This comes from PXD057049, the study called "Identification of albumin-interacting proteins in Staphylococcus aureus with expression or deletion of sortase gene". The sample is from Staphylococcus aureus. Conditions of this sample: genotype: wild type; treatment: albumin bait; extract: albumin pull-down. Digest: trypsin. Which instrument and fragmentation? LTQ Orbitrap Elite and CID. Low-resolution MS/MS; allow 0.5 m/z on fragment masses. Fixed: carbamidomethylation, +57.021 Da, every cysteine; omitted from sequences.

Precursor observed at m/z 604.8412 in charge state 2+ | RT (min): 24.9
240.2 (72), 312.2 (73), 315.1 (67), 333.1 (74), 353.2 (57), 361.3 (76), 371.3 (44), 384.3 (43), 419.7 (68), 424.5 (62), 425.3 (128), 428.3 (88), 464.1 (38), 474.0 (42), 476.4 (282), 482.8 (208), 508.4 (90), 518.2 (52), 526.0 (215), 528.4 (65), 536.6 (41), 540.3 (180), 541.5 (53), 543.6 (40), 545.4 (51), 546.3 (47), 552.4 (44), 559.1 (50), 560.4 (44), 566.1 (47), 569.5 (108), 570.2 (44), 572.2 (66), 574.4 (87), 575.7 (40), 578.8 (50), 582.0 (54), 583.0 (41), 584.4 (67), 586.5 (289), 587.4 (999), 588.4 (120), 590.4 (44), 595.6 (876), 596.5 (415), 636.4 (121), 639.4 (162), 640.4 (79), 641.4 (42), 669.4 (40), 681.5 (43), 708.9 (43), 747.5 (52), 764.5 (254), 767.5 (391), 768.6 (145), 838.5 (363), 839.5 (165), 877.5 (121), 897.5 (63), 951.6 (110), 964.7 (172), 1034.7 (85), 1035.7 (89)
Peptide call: ASVLAQVDIHR - 99%
Modifications: none
Formula: C52H89N17O16
Theoretical neutral mass: 1207.6673 Da
Bond coverage: 10 of 10
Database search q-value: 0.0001
Fragment matches: precursor-18^2 595.6, y(6) 767.5, y(7) 838.5, y(8)^2 476.4, y(9)^2 526.0, y(4) 540.3, y(7)+i 839.5, y(5) 639.4, y(6)+i 768.6, y(3) 425.3, y(8) 951.6, y(10)^2 569.5, b(10) 1034.7, y(5)+i 640.4, y(2) 312.2, b(3)-18 240.2, b(9) 897.5, b(4)-18 353.2, y(4)+i 541.5, b(4) 371.3, b(6)-18 552.4, y(6)^2 384.3, b(7) 669.4